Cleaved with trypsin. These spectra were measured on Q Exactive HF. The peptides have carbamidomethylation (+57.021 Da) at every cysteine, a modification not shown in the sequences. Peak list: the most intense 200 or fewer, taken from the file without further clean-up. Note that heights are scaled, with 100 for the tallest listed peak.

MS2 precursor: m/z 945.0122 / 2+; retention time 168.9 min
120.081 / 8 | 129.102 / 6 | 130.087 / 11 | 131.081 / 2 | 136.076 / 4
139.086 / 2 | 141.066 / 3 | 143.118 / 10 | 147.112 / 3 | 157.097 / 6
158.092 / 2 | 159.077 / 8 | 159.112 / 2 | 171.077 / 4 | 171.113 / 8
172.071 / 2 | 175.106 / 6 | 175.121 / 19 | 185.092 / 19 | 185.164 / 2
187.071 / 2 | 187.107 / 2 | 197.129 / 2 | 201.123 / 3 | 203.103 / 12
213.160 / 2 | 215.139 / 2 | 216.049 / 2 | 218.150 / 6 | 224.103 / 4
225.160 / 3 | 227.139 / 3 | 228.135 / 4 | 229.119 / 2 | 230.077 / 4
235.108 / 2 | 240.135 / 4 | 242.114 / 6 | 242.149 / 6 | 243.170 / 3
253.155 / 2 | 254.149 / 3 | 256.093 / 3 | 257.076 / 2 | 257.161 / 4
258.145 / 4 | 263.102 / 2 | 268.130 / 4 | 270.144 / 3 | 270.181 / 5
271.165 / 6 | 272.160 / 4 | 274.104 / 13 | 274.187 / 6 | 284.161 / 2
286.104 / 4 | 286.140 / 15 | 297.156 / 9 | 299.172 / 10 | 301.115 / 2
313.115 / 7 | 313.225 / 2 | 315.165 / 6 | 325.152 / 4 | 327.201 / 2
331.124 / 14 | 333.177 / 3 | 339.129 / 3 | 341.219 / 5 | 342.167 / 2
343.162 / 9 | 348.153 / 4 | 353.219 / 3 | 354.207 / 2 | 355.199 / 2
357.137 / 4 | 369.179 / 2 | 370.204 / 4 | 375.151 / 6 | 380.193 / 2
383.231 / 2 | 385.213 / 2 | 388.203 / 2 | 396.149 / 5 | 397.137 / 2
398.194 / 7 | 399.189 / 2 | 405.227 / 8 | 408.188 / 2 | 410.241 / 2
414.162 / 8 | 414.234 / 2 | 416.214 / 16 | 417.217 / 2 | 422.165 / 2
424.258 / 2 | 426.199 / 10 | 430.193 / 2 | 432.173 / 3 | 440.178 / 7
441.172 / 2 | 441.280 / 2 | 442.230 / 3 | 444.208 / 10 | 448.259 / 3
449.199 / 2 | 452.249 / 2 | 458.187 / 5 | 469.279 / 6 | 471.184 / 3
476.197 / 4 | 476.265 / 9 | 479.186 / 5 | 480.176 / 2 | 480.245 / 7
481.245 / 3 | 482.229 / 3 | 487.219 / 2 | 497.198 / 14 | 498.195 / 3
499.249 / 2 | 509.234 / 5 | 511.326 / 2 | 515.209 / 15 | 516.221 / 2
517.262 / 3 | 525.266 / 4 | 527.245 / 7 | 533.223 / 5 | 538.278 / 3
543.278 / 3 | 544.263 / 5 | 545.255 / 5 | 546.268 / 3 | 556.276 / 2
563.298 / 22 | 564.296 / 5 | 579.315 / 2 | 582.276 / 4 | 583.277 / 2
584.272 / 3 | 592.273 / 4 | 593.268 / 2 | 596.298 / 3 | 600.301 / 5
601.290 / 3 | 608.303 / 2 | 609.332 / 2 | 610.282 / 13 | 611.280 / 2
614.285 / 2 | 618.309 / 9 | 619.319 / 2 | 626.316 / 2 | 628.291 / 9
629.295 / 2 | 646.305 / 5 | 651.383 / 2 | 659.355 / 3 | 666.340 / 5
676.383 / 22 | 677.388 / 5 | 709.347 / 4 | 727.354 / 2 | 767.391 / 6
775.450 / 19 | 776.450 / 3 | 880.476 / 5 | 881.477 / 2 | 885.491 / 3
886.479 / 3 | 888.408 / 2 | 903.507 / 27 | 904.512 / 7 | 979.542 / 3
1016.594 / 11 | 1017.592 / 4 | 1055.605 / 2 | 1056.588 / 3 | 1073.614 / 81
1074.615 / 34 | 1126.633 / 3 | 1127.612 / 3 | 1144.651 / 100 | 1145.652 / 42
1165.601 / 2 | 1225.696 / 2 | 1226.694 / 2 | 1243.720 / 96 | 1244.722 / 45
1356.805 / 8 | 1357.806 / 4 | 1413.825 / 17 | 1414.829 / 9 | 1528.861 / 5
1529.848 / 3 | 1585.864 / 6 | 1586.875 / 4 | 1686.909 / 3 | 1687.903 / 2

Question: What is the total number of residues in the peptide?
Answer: Number of residues: 19.

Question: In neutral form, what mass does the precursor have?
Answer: It comes to 1888.010 Da, via (m/z − 1.00728) × 2.

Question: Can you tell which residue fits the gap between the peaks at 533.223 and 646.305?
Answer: The peaks are 113.082 apart, matching leucine or isoleucine (L/I) with residue mass 113.084.

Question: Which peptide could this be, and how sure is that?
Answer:
1. TTTGDGIVAGLQVLSAMVR, confident

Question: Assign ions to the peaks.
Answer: 131.081 int. TG-CO, 141.066 int. TG-H2O, 143.118 int. GI-CO, 158.092 y1-NH3+, 159.077 int. TG, 171.113 int. GI, 175.106 a2+, 175.121 y1+, 185.092 b2-H2O+, 185.164 int. IV-CO, 201.123 int. LS, 203.103 b2+, 213.160 int. IV, 228.135 int. QV, 230.077 int. GDG, 242.149 int. LQ, 254.149 int. LSA-H2O, 256.093 int. TGD-H2O, 257.161 y2-NH3+, 272.160 int. LSA, 274.104 int. TGD, 274.187 y2+, 286.140 b3-H2O+, 299.172 int. GLQ, 331.124 int. TGDG, 341.219 int. LQV, 343.162 b4-H2O+, 375.151 int. TTGD, 388.203 y3-NH3+, 405.227 y3+, 458.187 b5-H2O+, 476.197 b5+, 476.265 y4+, 515.209 b6-H2O+, 533.223 b6+, 546.268 y5-NH3+, 563.298 y5+, 618.309 a7+, 628.291 b7-H2O+, 629.295 b7-H2O+ isotope, 646.305 b7+, 659.355 y6-NH3+, 676.383 y6+, 677.388 y6+ isotope, 775.450 y7+, 776.450 y7+ isotope, 885.491 y8-H2O+, 886.479 y8-NH3+, 903.507 y8+, 904.512 y8+ isotope, 1016.594 y9+, 1017.592 y9+ isotope, 1055.605 y10-H2O+, 1056.588 y10-NH3+, 1073.614 y10+, 1074.615 y10+ isotope, 1126.633 y11-H2O+, 1144.651 y11+, 1145.652 y11+ isotope, 1243.720 y12+, 1244.722 y12+ isotope, 1356.805 y13+, 1357.806 y13+ isotope, 1413.825 y14+, 1414.829 y14+ isotope, 1528.861 y15+, 1585.864 y16+, 1586.875 y16+ isotope, 1686.909 y17+, 1687.903 y17+ isotope
Likely interfering peptide: GVLGYTEDAVVSTDFNGEVLTSVFDAK, 3+, precursor 945.13. Ions: 147.112 y1+, 157.097 b2+, 218.150 y2+, 270.181 b3+, 327.201 b4+, 333.177 y3+, 480.245 y4+, 579.315 y5+, 767.391 y7+, 880.476 y8+, 979.542 y9+